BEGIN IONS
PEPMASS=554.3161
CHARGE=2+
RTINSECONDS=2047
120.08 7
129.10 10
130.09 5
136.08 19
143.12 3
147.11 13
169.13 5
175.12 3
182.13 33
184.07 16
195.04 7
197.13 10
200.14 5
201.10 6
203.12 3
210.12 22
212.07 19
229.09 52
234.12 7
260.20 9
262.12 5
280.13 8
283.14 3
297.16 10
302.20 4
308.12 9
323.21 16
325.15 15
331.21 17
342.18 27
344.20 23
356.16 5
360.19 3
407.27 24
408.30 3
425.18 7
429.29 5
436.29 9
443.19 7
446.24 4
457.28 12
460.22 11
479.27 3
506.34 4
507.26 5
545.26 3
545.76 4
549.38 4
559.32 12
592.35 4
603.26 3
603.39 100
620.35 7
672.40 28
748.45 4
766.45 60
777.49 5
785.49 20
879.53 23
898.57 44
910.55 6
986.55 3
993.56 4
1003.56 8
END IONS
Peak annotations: 147.11 y1, 260.20 y2, 407.27 y3, 506.34 y4, 603.39 y5, 302.20 y5²⁺, 766.45 y6, 879.53 y7, 229.09 b2, 342.18 b3, 129.10 y1-H2O, 130.09 y1-NH3, 212.07 b2-NH3, 325.15 b3-NH3, 201.10 a2, 169.13 PV-CO internal, 197.13 PV internal, 344.20 PVF internal, 360.19 YPV internal, 457.28 PVFL internal, 507.26 YPVF internal, 120.08 immonium F, 136.08 immonium Y
Candidate: NNLYPVFLK
How sure: high
Chemical formula: C54H82N12O13
Theoretical neutral mass: 1106.6124 Da
From protein: precorrin-2 dehydrogenase (Celly_1974, F0RD95)
Protein positions: 4-12
Protein's organism: Cellulophaga lytica

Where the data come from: Species listed for the study: Cellulophaga lytica and Pseudosulfitobacter pseudonitzschiae. Sample conditions: material: cells from agar colonies; medium: RMAR agar (1.2% agar). enzyme=trypsin. Run on Orbitrap Exploris 480, fragmented with HCD.